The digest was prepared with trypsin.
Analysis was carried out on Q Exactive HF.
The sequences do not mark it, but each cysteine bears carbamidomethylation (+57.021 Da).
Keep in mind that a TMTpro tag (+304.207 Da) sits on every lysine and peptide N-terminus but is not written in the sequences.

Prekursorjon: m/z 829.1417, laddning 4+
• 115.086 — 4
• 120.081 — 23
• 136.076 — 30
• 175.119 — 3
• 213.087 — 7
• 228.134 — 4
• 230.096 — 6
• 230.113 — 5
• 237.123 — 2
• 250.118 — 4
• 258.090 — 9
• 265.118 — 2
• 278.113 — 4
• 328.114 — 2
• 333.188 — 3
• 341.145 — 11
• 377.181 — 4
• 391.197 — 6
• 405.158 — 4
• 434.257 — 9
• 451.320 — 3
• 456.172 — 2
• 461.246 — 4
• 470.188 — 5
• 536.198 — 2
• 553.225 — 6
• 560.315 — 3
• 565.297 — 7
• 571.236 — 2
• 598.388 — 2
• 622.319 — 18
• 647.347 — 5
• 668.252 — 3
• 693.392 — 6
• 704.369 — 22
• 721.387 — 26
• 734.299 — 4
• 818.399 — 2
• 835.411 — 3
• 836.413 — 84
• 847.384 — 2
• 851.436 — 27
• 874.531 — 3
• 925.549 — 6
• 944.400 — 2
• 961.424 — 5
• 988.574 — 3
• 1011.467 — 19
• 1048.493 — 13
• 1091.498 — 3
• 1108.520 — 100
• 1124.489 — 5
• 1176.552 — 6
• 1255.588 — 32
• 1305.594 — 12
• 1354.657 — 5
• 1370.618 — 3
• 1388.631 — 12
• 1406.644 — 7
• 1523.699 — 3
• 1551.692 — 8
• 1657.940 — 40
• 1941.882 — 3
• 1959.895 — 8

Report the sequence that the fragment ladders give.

In neutral form, the 4+ precursor at m/z 829.1417 has a mass of 3312.538 Da.

From a start of water plus a proton (19.018), the y ions read from the C-terminal end:
y1 175.119: +156.101 = R
y3 333.188: +158.069 = maybe A + S, or G + T; order not shown
y4 461.246: +128.058 = Q
y5 560.315: +99.069 = V
y6 647.347: +87.032 = S
y7 704.369: +57.022 = G
y8 851.436: +147.067 = F
y9 1011.467: +160.031 = C(+57.02)
y10 1108.520: +97.053 = P
y11 1255.588: +147.068 = F
y12 1354.657: +99.069 = V
Whole peptide (MH+) minus the last y ion: 1958.89 = a gap of unknown composition

We read the b series from the N-terminus, starting from a proton (1.007):
b1 434.257: +433.250 = E with the terminal +304.21
b2 565.297: +131.040 = M
b3 622.319: +57.022 = G
b4 721.387: +99.068 = V
b5 836.413: +115.026 = D
b7 1048.493: +212.080 = maybe D + P; order not shown
b8 1176.552: +128.059 = Q
b9 1305.594: +129.042 = E
b10 1406.644: +101.050 = T
b? 1959.895: +553.251 = a gap of unknown composition

Partial sequence: EMGVD<gap 212.080>QET<gap 553.251>VFPCFGSVQ<gap 158.069>R.

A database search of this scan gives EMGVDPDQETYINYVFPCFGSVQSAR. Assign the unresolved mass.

- PD: calculated 212.080, observed 212.080
- YINY: calculated 553.254, observed 553.251
- SA: calculated 158.069, observed 158.069
Whole peptide: calculated 3312.539 Da, measured 3312.538.

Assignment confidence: 0.99
Peak assignments: imm(F) = 120.081 | imm(Y) = 136.076 | y1 = 175.119 | int. DP = 213.087 | int. IN = 228.134 | int. PC-CO = 230.096 | int. TY-CO = 237.123 | int. NY-CO = 250.118 | int. PC = 258.090 | int. TY = 265.118 | int. NY = 278.113 | int. DPD = 328.114 | y3 = 333.188 | int. PDQ = 341.145 | int. NYV = 377.181 | int. YIN = 391.197 | int. FPC = 405.158 | b1 = 434.257 | int. DPDQ = 456.172 | y4 = 461.246 | int. PDQE = 470.188 | y5 = 560.315 | b2 = 565.297 | int. PDQET = 571.236 | b3 = 622.319 | y6 = 647.347 | a4 = 693.392 | y7 = 704.369 | b4 = 721.387 | int. PDQETY = 734.299 | b5-H2O = 818.399 | b5 = 836.413 | y8 = 851.436 | y9 = 1011.467 | b7 = 1048.493 | y10-NH3 = 1091.498 | y10 = 1108.520 | b8 = 1176.552 | y11 = 1255.588 | b9 = 1305.594 | y12 = 1354.657 | b10-H2O = 1388.631 | b10 = 1406.644 | b11-H2O = 1551.692 | b14-H2O = 1941.882 | b14 = 1959.895